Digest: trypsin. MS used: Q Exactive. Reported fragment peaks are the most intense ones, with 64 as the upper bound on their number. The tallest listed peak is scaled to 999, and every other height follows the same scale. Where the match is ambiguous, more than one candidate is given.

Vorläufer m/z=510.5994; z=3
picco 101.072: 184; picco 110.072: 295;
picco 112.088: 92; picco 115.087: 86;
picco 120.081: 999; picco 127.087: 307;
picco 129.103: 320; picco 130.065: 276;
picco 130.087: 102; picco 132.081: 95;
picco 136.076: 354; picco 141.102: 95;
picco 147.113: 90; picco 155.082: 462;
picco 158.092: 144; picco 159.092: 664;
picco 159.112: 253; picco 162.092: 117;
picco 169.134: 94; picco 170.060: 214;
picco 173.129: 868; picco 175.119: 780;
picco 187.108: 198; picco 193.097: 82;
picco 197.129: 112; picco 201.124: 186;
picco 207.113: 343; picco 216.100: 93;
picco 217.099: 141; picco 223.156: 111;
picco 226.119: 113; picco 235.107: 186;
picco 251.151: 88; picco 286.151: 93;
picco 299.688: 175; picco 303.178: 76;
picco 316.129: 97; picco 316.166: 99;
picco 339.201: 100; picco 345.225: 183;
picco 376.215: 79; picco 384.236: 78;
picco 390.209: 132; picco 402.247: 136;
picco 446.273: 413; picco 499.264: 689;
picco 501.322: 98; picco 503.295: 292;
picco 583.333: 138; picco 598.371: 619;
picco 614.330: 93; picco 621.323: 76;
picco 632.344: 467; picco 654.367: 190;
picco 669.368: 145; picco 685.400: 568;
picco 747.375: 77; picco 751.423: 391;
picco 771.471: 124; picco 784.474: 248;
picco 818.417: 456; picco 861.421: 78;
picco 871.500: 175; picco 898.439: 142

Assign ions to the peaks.
175.119 is y1 +R; 345.225 is y3 +AV; 446.273 is y4 +T; 747.375 is y6 +DW; 861.421 is y7 +N; 384.236 is b3 +RVQ; 499.264 is b4 +D; 669.368 is b6 +VA; 898.439 is b8 +ND; 158.092 is y1-NH3; 120.081 is b2-NH3^2; 101.072 is immonium Q; 112.088 is immonium R-NH3; 159.092 is immonium W

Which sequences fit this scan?
RVQDVANDWTAVR
Conf.: very strong